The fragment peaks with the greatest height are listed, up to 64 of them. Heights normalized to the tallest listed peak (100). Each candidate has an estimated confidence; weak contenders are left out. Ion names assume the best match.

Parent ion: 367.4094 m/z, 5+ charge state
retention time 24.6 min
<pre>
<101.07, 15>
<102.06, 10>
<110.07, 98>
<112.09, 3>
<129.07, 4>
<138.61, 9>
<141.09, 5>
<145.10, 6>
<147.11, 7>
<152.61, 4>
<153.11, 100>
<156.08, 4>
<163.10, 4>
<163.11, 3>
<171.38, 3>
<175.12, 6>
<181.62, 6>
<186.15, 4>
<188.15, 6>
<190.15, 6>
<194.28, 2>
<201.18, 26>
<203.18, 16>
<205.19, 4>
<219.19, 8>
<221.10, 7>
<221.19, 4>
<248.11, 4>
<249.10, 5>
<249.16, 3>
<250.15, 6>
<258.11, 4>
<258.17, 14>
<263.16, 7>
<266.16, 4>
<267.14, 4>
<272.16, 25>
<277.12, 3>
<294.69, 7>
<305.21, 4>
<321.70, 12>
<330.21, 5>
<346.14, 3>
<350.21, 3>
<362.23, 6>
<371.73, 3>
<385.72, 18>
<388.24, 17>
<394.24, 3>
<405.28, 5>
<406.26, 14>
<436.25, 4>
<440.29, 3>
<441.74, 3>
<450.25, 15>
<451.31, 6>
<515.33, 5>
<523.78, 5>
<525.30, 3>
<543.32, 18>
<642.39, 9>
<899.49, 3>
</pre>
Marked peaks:
451.31,y_1
294.69,y_2(2+)
394.24,y_4(2+)
406.26,b_1
543.32,b_2
272.16,b_2(2+)
642.39,b_3
321.70,b_3(2+)
385.72,b_4(2+)
899.49,b_5
450.25,b_5(2+)
523.78,b_6(2+)
350.21,y_3-NH3(2+)
525.30,b_2-H2O
263.16,b_2-H2O(2+)
441.74,b_5-NH3(2+)
515.33,a_2
258.11,internal QE
277.12,internal EF
101.07,Q immonium
102.06,E immonium
110.07,H immonium
305.21,tag ion
First choice: (+304.21)-THVQEFAQHK(+304.21)
Conf.: 0.99
Modifications: an iTRAQ 8-plex tag on the N-terminus and an iTRAQ 8-plex tag on K10
Chemical formula: C68[13C]14H129N23[15N]2O22
Theoretical neutral mass: 1832.0154 Da
Share of listed intensity explained: 47%
Cleavages seen: 8 of 9
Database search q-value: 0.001
Neutral mass: 1832.011 Da
Residues whose order the peaks leave open: A7-Q8

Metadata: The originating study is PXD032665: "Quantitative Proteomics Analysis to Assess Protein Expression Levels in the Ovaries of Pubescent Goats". The analysed material came from Capra hircus. Experimental condition: strain: Anhui white goat; material: ovary; itraq mix: prepubertal and pubertal ovaries. The proteins underwent trypsin digestion. Instrument used: Q Exactive HF.